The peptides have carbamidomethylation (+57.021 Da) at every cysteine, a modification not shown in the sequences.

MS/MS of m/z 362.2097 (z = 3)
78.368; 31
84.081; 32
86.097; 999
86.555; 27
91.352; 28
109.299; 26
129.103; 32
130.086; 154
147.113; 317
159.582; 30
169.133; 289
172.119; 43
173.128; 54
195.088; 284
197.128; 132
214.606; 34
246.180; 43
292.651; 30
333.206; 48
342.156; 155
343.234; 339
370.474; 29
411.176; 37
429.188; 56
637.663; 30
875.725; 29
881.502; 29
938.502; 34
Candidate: GHFSISIPVK (99%)
Mods: none
Mass error: -0.4 ppm
Bond coverage: 6 of 9
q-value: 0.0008
From protein: Alpha-2-macroglobulin (A2M, P01023)
Protein's organism: Homo sapiens
Observed mass: 1083.607 Da
Order taken from the database: G1-H2, I5-I7
Ion assignments: 84.08 (imm. K-NH3); 86.10 (imm. L/I); 129.10 (y1-H2O); 130.09 (y1-NH3); 147.11 (y1); 169.13 (int PV-CO); 172.12 (y3²⁺); 195.09 (b2); 197.13 (int PV); 246.18 (y2); 342.16 (b3); 343.23 (y3); 411.18 (b4-H2O); 429.19 (b4); 938.50 (b9)

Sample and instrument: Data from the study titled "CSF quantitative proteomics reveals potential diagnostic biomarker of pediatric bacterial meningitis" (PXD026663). In terms of species, the sample is from Homo sapiens. The sample: material: cerebrospinal fluid. The protease here was trypsin. The instrument used was Q Exactive. Peaks come from MaxQuant's processed lists, in which most multiply charged fragments are given as 1+.